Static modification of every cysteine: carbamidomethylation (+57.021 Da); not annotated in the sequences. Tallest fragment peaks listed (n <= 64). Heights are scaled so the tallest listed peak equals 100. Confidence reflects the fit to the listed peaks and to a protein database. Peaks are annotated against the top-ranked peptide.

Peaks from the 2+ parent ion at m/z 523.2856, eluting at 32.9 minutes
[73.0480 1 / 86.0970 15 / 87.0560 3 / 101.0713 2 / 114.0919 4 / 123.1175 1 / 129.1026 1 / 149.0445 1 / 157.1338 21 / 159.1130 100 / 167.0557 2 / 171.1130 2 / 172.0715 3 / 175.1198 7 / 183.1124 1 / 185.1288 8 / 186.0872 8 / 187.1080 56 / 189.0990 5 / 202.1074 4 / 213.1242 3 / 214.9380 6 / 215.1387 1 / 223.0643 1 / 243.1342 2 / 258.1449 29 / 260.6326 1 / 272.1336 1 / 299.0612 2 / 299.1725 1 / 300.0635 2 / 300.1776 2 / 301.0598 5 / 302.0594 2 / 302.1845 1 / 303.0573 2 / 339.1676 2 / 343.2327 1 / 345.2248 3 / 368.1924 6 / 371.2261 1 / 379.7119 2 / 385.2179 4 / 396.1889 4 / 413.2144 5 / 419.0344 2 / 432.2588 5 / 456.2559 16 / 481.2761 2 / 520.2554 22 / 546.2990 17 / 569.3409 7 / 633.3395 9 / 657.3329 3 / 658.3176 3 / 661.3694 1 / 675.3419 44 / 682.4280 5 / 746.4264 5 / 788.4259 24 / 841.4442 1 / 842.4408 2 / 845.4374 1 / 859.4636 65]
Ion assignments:
y1+: 175.1198
y3+: 345.2248
y4+: 432.2588
y5+: 546.2990
y6+: 675.3419
y7+: 788.4259
y8+: 859.4636
b2+: 187.1080
b3+: 258.1449
b4+: 371.2261
y6-H2O+: 657.3329
y6-NH3+: 658.3176
y8-NH3+: 842.4408
a2+: 159.1130
a4+: 343.2327
int AI-CO: 157.1338
int VA: 171.1130
int AI: 185.1288
int IE-CO: 215.1387
int IE: 243.1342
imm(L/I): 86.0970
imm(N): 87.0560
Leading candidate: SVAIENSGIR (high)
Molecular formula: C43H76N14O16; Theoretical neutral mass: 1044.5564 Da; Precursor error: +0.3 ppm; Explained intensity: 72%; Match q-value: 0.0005; Source protein: MutS protein homolog 4 (MSH4, P40965); Organism: Saccharomyces cerevisiae; Observed mass: 1044.557 Da

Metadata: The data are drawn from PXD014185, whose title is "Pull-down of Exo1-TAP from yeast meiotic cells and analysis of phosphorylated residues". The sample was sourced from Saccharomyces cerevisiae. Experimental condition: strain: VBD2070; material: meiotic cells; genotype: ndt80 deletion, Exo1-TAP, inducible CDC5; treatment: CDC5 induction; time: 8 h 15 min in meiosis (1 h 15 min after CDC5 induction); medium: sporulation medium; extract: Exo1-TAP pull-down, excised gel band. Enzyme used for proteolysis: trypsin. The fragmentation method was HCD, and the measurements were made on Q Exactive HF-X.